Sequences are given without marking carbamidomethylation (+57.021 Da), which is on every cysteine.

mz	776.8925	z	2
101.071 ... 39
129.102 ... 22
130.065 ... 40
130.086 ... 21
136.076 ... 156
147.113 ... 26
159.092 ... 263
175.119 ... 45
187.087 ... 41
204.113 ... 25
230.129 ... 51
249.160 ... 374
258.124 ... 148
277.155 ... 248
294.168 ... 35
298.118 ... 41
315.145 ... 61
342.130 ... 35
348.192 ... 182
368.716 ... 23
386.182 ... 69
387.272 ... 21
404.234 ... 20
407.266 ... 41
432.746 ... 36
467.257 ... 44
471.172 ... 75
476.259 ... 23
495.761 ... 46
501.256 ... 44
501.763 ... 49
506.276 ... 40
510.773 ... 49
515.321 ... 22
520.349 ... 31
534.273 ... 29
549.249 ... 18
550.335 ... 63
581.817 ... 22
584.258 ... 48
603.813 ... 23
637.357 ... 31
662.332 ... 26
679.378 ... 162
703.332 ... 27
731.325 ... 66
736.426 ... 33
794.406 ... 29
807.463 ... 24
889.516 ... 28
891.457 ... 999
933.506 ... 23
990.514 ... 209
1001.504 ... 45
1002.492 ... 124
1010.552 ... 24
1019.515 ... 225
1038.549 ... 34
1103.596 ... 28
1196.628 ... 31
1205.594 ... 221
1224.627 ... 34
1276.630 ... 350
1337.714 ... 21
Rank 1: YIAWQPDEYLVR
Conf.: high, 99%
Formula: C74H105N17O20
Theoretical neutral mass: 1551.7722 Da
Mass error: -1.1 ppm
Explained intensity: 75%
Source protein: Phosphatidylglycerol--prolipoprotein diacylglyceryl transferase (lgt, A0A1P8JIK7)
Order taken from the database: Y1-I2, L10-V11
Peak labels: 101.071 = Q immonium, 136.076 = Y immonium, 159.092 = W immonium, 175.119 = y(1), 230.129 = int. AW-CO, 249.160 = a(2), 258.124 = int. AW, 277.155 = b(2), 315.145 = int. WQ, 342.130 = int. PDE, 348.192 = b(3), 386.182 = int. AWQ, 387.272 = y(3), 501.256 = y(8)-H2O^2, 501.763 = y(8)-H2O^2 13C, 506.276 = a(4), 534.273 = b(4), 550.335 = y(4), 662.332 = b(5), 679.378 = y(5), 794.406 = y(6), 891.457 = y(7), 1001.504 = y(8)-H2O, 1002.492 = y(8)-NH3, 1019.515 = y(8), 1205.594 = y(9), 1276.630 = y(10)

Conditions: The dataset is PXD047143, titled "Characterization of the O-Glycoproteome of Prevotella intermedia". The material is from Prevotella intermedia ATCC 25611 = DSM 20706. Experimental condition: strain: ATCC 25611. The proteins underwent trypsin digestion. Acquired on Orbitrap Fusion Lumos.